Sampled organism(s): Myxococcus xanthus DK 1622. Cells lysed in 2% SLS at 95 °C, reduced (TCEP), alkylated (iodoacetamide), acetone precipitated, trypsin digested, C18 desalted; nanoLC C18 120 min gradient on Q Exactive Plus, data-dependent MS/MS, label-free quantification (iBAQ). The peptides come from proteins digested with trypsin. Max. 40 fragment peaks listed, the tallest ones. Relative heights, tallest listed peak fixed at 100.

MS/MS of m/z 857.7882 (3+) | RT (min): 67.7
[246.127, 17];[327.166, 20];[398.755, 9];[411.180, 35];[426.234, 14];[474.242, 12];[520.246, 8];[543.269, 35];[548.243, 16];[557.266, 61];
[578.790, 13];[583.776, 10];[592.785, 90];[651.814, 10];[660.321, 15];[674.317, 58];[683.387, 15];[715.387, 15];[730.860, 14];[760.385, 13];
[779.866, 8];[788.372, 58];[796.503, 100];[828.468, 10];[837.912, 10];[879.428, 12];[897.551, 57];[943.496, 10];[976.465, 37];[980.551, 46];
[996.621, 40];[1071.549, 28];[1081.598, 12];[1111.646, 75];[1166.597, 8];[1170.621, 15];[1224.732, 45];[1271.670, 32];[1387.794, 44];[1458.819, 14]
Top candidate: C(+57.02)IHHIVTDHAYIDVTPQGLILR (confidence 0.99)
Monoisotopic mass: 2570.3428 Da
Error: +0.0 ppm
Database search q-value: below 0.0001
Protein match: 3-oxoacid CoA-transferase family, subunit B (MXAN_3789, Q1D5V2)
Position in protein: 167-188
Organism: Myxococcus xanthus
Residues whose order the peaks leave open: C1-H3, I5-V6, T7-D8, P16-R22
Assigned peaks: 246.127 a2, 327.166 int. TPQ, 398.755 y7^2+, 411.180 b3, 426.234 int. VTPQ, 520.246 a4, 548.243 b4, 557.266 b9^2+, 583.776 b10-H2O^2+, 592.785 b10^2+, 674.317 b11^2+, 730.860 b12^2+, 760.385 b6, 788.372 b13^2+, 796.503 y7, 837.912 b14^2+, 879.428 b15-H2O^2+, 897.551 y8, 976.465 b8, 996.621 y9, 1111.646 y10, 1224.732 y11, 1387.794 y12, 1458.819 y13